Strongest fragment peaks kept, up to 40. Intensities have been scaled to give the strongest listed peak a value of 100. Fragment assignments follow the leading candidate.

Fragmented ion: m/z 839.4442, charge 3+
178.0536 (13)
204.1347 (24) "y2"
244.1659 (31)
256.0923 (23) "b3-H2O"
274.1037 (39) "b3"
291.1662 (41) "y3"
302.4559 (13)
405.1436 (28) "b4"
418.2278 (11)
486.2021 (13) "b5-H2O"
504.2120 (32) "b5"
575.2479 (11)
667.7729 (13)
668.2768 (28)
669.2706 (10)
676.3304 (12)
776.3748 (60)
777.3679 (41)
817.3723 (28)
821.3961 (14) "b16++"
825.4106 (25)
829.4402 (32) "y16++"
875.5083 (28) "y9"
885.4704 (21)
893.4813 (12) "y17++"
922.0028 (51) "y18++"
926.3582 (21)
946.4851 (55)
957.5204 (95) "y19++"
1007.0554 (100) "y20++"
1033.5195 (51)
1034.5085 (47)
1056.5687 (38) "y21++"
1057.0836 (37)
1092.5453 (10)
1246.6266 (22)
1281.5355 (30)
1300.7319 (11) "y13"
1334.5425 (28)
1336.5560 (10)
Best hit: GSEMVVAGKLQ(deam)DRGPDVLTATVSGK (prob. 0.80)

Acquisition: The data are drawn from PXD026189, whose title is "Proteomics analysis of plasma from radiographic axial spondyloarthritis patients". The sample comes from Homo sapiens. Sample details: material: depleted plasma; treatment: adalimumab; clinical group: axial spondyloarthritis, responder. Digestion protease: trypsin. The data come from Q Exactive HF.